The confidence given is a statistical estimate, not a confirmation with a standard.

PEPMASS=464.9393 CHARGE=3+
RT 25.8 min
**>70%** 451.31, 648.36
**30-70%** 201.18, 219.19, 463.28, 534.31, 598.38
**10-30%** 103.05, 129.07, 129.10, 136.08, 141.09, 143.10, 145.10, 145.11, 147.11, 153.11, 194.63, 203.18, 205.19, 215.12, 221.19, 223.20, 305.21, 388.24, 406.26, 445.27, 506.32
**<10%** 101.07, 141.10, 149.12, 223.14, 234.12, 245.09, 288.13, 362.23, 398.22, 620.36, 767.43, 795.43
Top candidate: [+304.2054]-TGANFFK[+304.2054] (prob. 0.99)
Mods: an iTRAQ 8-plex tag on the N-terminus and an iTRAQ 8-plex tag on K7; Intensity explained: 49%; Bonds covered: 6 of 6; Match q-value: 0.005; Source protein: Elongation factor G (fus, B0JSE1); Position in protein: 131-137; Organism: Microcystis aeruginosa; Neutral mass: 1391.796 Da; Order not shown by the fragments: none
What each peak is:
101.07,GA-CO internal
129.07,GA internal
305.21,intact tag
406.26,b1
445.27,b2-H2O
451.31,y1
463.28,b2
506.32,a3
534.31,b3
598.38,y2
620.36,a4
648.36,b4
767.43,a5
795.43,b5

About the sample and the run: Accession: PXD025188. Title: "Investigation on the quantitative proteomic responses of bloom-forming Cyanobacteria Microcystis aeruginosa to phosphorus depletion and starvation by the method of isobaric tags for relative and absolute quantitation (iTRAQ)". Sample origin: Microcystis aeruginosa. Experimental condition: strain: FACHB-905; material: cells; medium: BG-11 with varied phosphorus; time: 7 days; mixed conditions: phosphorus 5.4 mg/L (2 replicates), 0.054 mg/L (3 replicates), 0 mg/L (3 replicates); fraction: SCX fraction 8. Protein cleavage by trypsin. MS/MS on Q Exactive HF, fragmentation by HCD.